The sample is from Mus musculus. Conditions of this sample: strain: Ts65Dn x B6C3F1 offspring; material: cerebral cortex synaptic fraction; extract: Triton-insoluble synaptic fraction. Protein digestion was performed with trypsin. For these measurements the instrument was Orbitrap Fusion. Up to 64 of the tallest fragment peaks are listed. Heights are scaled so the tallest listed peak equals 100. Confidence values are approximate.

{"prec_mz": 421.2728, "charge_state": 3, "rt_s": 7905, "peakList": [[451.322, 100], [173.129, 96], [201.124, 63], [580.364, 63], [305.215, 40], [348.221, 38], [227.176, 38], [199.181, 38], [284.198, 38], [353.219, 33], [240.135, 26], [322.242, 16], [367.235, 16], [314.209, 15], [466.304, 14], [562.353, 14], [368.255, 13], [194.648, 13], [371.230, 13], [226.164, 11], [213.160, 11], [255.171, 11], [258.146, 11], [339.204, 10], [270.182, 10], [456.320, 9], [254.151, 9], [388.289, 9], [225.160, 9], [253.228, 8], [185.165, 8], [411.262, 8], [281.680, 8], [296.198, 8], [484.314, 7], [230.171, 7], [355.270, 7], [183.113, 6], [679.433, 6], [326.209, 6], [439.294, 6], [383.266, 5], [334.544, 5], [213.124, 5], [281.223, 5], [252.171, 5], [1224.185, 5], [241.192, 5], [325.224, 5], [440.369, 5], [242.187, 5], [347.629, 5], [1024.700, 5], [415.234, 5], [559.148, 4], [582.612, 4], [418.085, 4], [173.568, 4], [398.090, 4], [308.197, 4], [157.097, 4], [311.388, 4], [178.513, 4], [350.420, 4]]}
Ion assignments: 451.322 is y1 +K(+304.21) | 226.164 is y1^2 | 580.364 is y2 +E | 679.433 is y3 +V | 201.124 is b2 +TV | 314.209 is b3 +L | 484.314 is b5 +LG | 562.353 is y2-18 | 281.680 is y2-18^2 | 183.113 is b2-18 | 296.198 is b3-18 | 466.304 is b5-18 | 173.129 is a2 | 456.320 is a5 | 157.097 is internal GV | 185.165 is internal VL-28 | 199.181 is internal LL-28 | 213.160 is internal VL | 227.176 is internal LL | 270.182 is internal LGV | 284.198 is internal LLG | 383.266 is internal VLLG | 305.215 is whole tag
Leading candidate: TVLLGVVEK(+304.21)
Match confidence: probable, 95%
Alternatives: TVLGLVVEK(+304.21) (unlikely, 5%)
Two adjacent residues could be the other way round.
Elemental formula: C52[13C]7H105N11[15N]2O16 | Calculated monoisotopic mass: 1260.7978 Da | Precursor mass error: -1.0 ppm | Share of listed intensity explained: 63% | Backbone bonds with an ion: 6 of 8 | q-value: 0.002 | Measured neutral mass: 1260.797 Da